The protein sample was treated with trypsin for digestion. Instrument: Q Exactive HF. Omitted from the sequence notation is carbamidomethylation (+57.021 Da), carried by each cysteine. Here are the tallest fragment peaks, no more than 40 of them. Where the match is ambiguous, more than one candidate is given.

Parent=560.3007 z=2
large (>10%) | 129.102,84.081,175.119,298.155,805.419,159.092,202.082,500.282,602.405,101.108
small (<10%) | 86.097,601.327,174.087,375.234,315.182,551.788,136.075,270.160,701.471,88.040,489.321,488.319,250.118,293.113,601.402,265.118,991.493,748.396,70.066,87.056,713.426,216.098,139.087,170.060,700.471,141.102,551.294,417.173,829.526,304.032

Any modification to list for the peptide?
No, none.

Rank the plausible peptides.
KWGFTPLDR (99%)

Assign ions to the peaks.
175.119 -> y1; 500.282 -> y4; 601.327 -> y5; 748.396 -> y6; 805.419 -> y7; 991.493 -> y8; 315.182 -> b2; 298.155 -> b2-NH3; 101.108 -> a1; 551.294 -> prec-H2O++; 551.788 -> prec-NH3++; 70.066 -> immonium P; 84.081 -> immonium K-NH3; 86.097 -> immonium L/I; 88.040 -> immonium D; 159.092 -> immonium W

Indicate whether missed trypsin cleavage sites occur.
1, on the C-terminal side of K1.

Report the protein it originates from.
Large subunit ribosomal protein L10-like (CNAG_03739, J9VKV8), residues 170 to 178.

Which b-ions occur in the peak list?
b2.

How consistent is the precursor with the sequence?
Using the theoretical m/z of 560.3009, one obtains an error of -0.4 ppm.